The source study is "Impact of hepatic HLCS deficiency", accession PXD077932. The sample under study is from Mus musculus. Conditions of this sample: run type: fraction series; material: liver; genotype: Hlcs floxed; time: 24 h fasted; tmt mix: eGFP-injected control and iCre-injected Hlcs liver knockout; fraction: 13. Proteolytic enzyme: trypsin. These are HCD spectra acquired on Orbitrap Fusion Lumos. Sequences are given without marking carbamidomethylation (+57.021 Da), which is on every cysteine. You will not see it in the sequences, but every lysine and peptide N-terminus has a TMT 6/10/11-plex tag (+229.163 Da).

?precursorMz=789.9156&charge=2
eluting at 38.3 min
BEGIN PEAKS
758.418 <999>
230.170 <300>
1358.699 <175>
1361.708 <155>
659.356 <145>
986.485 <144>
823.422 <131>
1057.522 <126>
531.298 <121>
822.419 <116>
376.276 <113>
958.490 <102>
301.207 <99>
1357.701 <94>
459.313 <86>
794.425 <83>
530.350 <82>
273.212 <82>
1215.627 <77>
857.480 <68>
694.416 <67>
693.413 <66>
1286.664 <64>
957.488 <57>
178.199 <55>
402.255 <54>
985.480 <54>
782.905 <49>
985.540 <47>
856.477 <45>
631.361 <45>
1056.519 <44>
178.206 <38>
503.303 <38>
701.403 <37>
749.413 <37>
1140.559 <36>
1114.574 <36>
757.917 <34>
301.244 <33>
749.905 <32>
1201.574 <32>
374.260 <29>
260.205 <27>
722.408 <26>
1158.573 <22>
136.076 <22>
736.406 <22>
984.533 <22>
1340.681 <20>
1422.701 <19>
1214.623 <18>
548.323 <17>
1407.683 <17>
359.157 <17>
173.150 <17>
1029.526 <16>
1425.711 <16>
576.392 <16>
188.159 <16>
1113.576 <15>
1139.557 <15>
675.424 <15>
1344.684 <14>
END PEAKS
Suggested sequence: ATEQYYAM(+15.99)K
Assignment confidence: very strong
Modified residues: oxidation on M8
Chemical formula: C65[13C]8H113N13[15N]2O21S
Precursor mass error: +0.1 ppm
Share of listed intensity explained: 38%
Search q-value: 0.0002
Measured neutral mass: 1577.817 Da
Order not shown by the fragments: none
Ions assigned: 136.076 imm(Y), 230.170 whole tag, 273.212 a1+, 301.207 b1+, 374.260 a2+, 376.276 y1+, 402.255 b2+, 459.313 y2-CH4SO+, 503.303 a3+, 530.350 y3-CH4SO+, 531.298 b3+, 631.361 a4+, 659.356 b4+, 693.413 y4-CH4SO+, 757.917 p-CH4SO++, 794.425 a5+, 822.419 b5+, 856.477 y5-CH4SO+, 957.488 a6+, 984.533 y6-CH4SO+, 985.480 b6+, 1056.519 b7+, 1113.576 y7-CH4SO+, 1139.557 b8-CH4SO+, 1214.623 y8-CH4SO+